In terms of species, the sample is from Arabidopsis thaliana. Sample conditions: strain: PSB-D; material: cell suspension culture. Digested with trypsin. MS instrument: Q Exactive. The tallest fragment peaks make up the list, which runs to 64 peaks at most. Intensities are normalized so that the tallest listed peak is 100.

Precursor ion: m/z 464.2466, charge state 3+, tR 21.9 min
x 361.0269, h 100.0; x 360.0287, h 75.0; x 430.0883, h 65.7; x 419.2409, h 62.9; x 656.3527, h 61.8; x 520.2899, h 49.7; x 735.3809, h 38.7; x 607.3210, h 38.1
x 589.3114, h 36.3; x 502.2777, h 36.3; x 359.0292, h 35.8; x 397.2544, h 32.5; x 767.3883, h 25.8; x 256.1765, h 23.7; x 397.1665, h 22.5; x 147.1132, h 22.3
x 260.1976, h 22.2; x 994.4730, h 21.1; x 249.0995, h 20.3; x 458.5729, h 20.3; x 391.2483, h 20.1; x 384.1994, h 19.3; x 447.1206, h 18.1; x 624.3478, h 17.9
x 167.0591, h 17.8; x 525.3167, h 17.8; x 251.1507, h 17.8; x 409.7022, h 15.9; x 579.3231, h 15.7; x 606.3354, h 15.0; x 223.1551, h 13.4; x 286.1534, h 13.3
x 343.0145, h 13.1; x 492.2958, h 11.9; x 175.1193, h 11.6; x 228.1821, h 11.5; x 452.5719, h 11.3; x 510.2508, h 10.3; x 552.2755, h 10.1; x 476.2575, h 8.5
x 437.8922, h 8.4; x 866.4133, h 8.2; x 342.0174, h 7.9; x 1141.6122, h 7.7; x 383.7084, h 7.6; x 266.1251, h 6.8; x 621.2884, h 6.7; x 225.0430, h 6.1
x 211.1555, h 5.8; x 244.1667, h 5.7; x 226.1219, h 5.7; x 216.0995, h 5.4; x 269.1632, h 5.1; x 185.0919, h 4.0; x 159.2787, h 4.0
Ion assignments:
y1: 147.1132
SQ internal: 216.0995
HL-CO internal: 223.1551
a2: 228.1821
HL internal: 251.1507
b2: 256.1765
y2: 260.1976
QH internal: 266.1251
y6-NH3²⁺: 384.1994
a3: 391.2483
MQH internal: 397.1665
y3: 397.2544
b3: 419.2409
p-NH3³⁺: 458.5729
a4: 492.2958
b4-H2O: 502.2777
MQHL internal: 510.2508
b4: 520.2899
y4: 525.3167
a5: 579.3231
b5-H2O: 589.3114
b5: 607.3210
y5: 656.3527
b6: 735.3809
y6-NH3: 767.3883
b7: 866.4133
b8: 994.4730
Matches:
1) RVYTSQMQHLK, 0.99
Modifications: none
Theoretical neutral mass: 1389.7187 Da
Precursor error: -0.5 ppm
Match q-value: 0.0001